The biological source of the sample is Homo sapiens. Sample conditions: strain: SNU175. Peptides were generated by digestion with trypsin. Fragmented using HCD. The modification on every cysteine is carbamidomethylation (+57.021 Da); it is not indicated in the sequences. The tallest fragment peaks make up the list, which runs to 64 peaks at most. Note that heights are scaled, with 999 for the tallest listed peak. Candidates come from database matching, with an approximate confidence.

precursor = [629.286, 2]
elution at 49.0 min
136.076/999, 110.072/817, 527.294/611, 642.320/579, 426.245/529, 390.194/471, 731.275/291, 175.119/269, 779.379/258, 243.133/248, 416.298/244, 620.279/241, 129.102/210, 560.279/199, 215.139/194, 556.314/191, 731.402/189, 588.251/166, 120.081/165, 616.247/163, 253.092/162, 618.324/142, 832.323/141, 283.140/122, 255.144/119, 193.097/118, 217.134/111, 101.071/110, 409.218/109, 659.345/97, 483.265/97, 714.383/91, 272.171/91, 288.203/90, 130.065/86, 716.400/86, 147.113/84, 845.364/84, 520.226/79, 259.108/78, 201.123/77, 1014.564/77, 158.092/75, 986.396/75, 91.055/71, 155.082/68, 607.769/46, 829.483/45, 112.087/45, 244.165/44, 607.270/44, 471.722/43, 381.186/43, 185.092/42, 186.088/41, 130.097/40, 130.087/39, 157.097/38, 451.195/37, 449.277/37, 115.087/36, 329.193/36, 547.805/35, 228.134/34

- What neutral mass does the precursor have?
  In daltons, 1256.557, from (m/z − 1.00728) × 2.

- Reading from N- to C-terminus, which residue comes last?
  The residue is arginine (R).

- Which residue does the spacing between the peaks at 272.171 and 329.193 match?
  Between the peaks lies a gap of 57.022, matching glycine (G), for which the residue mass is 57.021.

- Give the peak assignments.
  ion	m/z
immonium Q	101.071
immonium H	110.072
immonium R-NH3	112.087
immonium F	120.081
immonium Y	136.076
int(PG)	155.082
y1-NH3	158.092
y1	175.119
int(HD)	253.092
y2-NH3	255.144
b2	259.108
y2	272.171
y3	329.193
y7-H2O^2	381.186
y7^2	390.194
y4-NH3	409.218
y4	426.245
int(HDTP)	451.195
y8^2	471.722
y5	527.294
b5	616.247
precursor-H2O^2	620.279
y6	642.320
b6	731.275
y7	779.379
b7	832.323
b9	986.396

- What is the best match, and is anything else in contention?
  1. (pyro)-QFGYHDTPGPR (0.99)